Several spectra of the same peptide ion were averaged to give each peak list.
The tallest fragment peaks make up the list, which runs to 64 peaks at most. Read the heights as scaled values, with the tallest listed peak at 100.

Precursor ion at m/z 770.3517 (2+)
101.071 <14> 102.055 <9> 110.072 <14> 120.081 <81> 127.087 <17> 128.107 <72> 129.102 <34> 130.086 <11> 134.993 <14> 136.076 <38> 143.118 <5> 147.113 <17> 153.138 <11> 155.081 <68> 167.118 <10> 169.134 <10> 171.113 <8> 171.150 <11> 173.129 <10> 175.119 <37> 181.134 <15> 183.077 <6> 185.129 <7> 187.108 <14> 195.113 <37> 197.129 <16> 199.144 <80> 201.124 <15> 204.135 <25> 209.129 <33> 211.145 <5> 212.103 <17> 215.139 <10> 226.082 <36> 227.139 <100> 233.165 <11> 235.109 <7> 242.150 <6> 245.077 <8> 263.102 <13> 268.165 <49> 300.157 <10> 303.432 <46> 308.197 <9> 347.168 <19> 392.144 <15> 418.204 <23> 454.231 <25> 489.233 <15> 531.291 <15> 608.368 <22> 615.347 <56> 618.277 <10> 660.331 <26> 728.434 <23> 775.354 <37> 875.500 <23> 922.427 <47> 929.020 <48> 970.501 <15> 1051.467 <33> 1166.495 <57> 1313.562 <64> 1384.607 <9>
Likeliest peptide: (+42.01)-LAFDEFDELAGDR (prob. 99%)
Backbone bonds with an ion: 11 of 12 | Species: Escherichia coli | Order not shown by the fragments: G11-D12
Fragment ions: y1 175.12, y3 347.17, y4 418.20, y5 531.29, y6 660.33, y7 775.35, y8 922.43, y9 1051.47, y10 1166.50, y11 1313.56, y12 1384.61, b2 227.14, b4 489.23, b5 618.28, b2-H2O 209.13, a1 128.11, a2 199.14, int LA 185.13, int FD-CO 235.11, int LAG 242.15, int DE 245.08, int FD 263.10, int FDE 392.14, immonium E 102.06, immonium F 120.08

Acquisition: Source species: Escherichia coli. Spectra were acquired by HCD fragmentation.